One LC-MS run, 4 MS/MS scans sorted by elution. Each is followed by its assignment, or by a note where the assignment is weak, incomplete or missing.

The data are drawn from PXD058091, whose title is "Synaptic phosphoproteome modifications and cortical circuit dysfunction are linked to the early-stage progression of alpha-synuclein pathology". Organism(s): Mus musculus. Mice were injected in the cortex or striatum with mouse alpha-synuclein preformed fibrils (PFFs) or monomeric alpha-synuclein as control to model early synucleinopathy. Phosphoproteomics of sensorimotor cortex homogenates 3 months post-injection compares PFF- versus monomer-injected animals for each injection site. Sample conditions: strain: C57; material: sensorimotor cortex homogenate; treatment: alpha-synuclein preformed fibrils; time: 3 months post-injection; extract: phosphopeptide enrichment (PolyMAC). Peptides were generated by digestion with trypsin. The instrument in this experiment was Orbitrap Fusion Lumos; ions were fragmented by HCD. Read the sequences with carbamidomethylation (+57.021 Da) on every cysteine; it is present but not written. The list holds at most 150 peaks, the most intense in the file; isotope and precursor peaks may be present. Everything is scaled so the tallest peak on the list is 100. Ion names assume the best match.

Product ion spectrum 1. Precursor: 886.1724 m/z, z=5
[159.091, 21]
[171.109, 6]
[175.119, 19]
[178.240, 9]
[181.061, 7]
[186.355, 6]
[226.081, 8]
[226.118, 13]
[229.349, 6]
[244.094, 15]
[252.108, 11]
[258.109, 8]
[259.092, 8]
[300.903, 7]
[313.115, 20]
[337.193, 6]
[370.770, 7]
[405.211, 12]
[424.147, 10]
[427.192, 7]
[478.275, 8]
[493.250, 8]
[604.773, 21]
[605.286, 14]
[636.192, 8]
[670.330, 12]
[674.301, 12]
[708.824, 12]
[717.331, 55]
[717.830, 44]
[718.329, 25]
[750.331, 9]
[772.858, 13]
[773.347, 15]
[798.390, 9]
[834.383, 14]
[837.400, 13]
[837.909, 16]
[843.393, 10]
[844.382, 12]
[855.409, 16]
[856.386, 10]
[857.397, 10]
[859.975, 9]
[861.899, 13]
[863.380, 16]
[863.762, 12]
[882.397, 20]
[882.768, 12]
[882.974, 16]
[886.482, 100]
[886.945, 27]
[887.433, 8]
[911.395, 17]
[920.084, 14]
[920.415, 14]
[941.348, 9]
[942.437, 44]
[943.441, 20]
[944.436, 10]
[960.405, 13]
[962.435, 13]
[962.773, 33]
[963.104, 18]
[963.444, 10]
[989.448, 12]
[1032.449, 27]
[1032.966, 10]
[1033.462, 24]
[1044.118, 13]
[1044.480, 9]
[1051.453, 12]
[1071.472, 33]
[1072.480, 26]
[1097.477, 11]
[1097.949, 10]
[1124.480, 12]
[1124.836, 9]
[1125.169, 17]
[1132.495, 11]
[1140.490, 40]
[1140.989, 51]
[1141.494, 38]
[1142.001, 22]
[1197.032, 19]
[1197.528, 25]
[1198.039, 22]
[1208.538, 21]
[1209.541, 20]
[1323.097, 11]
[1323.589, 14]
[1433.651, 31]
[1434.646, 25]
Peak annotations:
175.119	y1 +R
405.211	y3 +TE
670.330	y5 +HQ
798.390	y6 +Q
855.409	y7 +G
942.437	y8 +S
1071.472	y9 +E
1208.538	y10 +H
604.773	y10++
1433.651	y12 +PQ
717.331	y12++
1032.449	y18++
1140.490	y20++ +SE
1197.032	y21++ +L
962.435	y27+++
1124.480	y31+++
244.094	b2 +QD
837.400	y7-H2O
708.824	y12-NH3++
772.858	y13-H2O++
773.347	y13-NH3++
226.081	b2-H2O
313.115	b3-H3PO4
882.768	precursor-NH3^5
226.118	PQ internal
252.108	GGH internal
258.109	EGA internal
259.092	EE internal
159.091	immonium W
717.830	y12++ 13C
718.329	y12++ 13C2
882.974	precursor-NH3^5 13C
943.441	y8 13C
944.436	y8 13C2
962.773	y27+++ 13C
963.104	y27+++ 13C2
963.444	y27+++ 13C3
1072.480	y9 13C
1140.989	y20++ 13C
1141.494	y20++ 13C2
1142.001	y20++ 13C3
1197.528	y21++ 13C
1198.039	y21++ 13C2
1209.541	y10 13C
1434.646	y12 13C
Top hit: QDS[Phospho]QDNCKGWNEGALGGHLSESGVEEEPQHESGQHQTER
Probability: 90%
Formula: C175H265N58O74PS | Mass error: +0.9 ppm | Protein: Raftlin-2 (Rftn2, Q8CHX7) | Protein positions: 187-225

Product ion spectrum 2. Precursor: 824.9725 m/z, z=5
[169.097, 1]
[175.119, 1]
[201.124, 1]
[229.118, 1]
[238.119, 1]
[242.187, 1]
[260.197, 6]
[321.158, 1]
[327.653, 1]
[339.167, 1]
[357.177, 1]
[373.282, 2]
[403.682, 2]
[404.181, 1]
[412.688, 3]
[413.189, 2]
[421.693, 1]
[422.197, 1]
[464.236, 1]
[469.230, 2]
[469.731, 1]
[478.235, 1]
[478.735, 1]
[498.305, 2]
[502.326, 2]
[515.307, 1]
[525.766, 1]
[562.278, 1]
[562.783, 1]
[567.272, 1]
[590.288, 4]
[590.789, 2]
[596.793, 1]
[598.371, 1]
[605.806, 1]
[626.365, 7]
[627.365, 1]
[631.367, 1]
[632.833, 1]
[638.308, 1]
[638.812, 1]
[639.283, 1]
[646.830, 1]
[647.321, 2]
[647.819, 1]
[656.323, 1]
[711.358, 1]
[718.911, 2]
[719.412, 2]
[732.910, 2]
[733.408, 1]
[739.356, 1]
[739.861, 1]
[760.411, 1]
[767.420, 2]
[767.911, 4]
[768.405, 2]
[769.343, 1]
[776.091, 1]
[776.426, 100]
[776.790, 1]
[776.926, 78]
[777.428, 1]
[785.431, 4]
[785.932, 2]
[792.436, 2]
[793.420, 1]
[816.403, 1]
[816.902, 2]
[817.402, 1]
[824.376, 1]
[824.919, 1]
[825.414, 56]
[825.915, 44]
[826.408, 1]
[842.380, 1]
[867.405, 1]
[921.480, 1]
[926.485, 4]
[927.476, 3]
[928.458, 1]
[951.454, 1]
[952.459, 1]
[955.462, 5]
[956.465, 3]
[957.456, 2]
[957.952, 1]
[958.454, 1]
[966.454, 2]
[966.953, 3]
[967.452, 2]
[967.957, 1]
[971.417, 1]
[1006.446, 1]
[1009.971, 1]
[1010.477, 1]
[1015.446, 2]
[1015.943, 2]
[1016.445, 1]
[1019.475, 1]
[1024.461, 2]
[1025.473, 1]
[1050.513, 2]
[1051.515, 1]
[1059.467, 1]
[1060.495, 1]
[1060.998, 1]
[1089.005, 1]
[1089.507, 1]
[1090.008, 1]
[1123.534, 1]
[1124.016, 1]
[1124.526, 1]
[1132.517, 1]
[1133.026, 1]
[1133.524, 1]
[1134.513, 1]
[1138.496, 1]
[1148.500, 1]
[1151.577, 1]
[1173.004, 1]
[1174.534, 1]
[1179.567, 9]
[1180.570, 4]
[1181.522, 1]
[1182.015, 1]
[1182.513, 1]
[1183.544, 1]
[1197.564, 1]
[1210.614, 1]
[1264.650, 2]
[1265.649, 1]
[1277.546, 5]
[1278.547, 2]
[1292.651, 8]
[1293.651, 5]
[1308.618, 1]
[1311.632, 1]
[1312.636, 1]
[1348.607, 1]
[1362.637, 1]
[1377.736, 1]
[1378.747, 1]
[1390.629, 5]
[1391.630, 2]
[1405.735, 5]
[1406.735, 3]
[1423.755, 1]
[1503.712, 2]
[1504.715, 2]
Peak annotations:
175.119	y1 +R
515.307	y4 +PSR
769.343	y6 +SS[Phospho]
1015.446	y18++
1181.522	y22++
567.272	b5
327.653	b6++ +S
842.380	b8 +ST
421.693	b8++
955.462	b9 +L
478.235	b9++
562.278	b11++ +PA
1311.632	b13 +ST
656.323	b13++
867.405	y16-H3PO4++
966.454	y18-H3PO4++
1006.446	y18-H2O++
1009.971	y19-H3PO4++
1060.495	y20-H3PO4++
1089.005	y21-H3PO4++
1132.517	y22-H3PO4++
1173.004	y22-NH3++
412.688	b8-H2O++
469.230	b9-H2O++
596.793	b12-H2O++
647.321	b13-H2O++
739.356	b15-H2O++
413.189	b8-H2O++ 13C
422.197	b8++ 13C
469.731	b9-H2O++ 13C
478.735	b9++ 13C
562.783	b11++ 13C
647.819	b13-H2O++ 13C
739.861	b15-H2O++ 13C
956.465	b9 13C
966.953	y18-H3PO4++ 13C
967.452	y18-H3PO4++ 13C2
967.957	y18-H3PO4++ 13C3
1010.477	y19-H3PO4++ 13C
1015.943	y18++ 13C
1016.445	y18++ 13C2
1060.998	y20-H3PO4++ 13C
1089.507	y21-H3PO4++ 13C
1090.008	y21-H3PO4++ 13C2
1133.026	y22-H3PO4++ 13C
1133.524	y22-H3PO4++ 13C2
1182.015	y22++ 13C
1182.513	y22++ 13C2
1312.636	b13 13C
Top hit: SRGEHSSTLPASTPSYTSGTSPTSLSSLEEDSDSS[Phospho]PSRR
Probability: 20%
Not ruled out: SRGEHSSTLPASTPSYTSGTSPTSLSSLEEDSDSSPS[Phospho]RR 5%; SRGEHSSTLPASTPSYTSGTSPTSLSSLEEDSDS[Phospho]SPSRR 5%; SRGEHSSTLPASTPSYTSGTSPTS[Phospho]LSSLEEDSDSSPSRR 5%

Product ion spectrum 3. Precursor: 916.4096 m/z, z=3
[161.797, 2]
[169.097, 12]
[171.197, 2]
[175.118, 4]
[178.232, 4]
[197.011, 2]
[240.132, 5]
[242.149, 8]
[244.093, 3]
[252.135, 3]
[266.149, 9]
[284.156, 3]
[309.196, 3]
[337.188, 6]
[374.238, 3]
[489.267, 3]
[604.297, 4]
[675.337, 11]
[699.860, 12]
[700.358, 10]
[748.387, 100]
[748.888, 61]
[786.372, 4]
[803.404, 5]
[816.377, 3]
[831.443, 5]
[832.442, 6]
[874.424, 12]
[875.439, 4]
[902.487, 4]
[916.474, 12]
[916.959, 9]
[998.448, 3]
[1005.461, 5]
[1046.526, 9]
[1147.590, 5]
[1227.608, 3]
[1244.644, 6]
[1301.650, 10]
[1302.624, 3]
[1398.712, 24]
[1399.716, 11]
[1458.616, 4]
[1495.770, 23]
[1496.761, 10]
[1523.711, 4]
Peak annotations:
374.238	y3 +NLK
489.267	y4 +D
604.297	y5 +D
675.337	y6 +A
803.404	y7 +Q
874.424	y8 +A
1005.461	y9 +M
242.149	b2 +IQ
786.372	y7-NH3
Top hit: IQTSLTSASLGSADENS[Phospho]MAQADDNLK
Probability: 15%
Not ruled out: IQTS[Phospho]LTSASLGSADENSMAQADDNLK 15%; IQTSLTSAS[Phospho]LGSADENSMAQADDNLK 15%; IQTSLTSASLGS[Phospho]ADENSMAQADDNLK 10%

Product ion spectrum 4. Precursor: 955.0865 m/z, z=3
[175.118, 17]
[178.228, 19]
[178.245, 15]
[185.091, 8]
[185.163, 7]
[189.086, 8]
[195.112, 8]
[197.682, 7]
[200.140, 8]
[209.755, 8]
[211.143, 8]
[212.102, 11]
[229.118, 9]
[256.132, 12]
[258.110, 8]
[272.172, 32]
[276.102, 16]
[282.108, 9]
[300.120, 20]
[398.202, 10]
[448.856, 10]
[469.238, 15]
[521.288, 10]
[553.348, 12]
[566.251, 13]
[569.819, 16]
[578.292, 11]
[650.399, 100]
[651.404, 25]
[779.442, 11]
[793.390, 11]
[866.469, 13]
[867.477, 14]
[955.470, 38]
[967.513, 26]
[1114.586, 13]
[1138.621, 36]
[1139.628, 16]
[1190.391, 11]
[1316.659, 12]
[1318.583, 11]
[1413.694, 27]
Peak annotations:
175.118	y1 +R
272.172	y2 +P
553.348	y5 +PAL
650.399	y6 +P
779.442	y7 +E
866.469	y8 +S
967.513	y9 +T
1114.586	y10 +F
1316.659	y12 +SD
1413.694	y13 +P
189.086	b2 +TS
1190.391	b10
185.091	PS internal
195.112	PP internal
211.143	LP internal
229.118	DI internal
282.108	PSD-H2O internal
300.120	PSD internal
651.404	y6 13C
867.477	y8 13C
Top hit: TSFDQDS[Phospho]DVDIFPSDFTSEPPALPR
Probability: 75%
Not ruled out: TS[Phospho]FDQDSDVDIFPSDFTSEPPALPR 15%; T[Phospho]SFDQDSDVDIFPSDFTSEPPALPR 5%
Protein: DNA topoisomerase 2-beta (Top2b, Q64511) | Protein positions: 1562-1586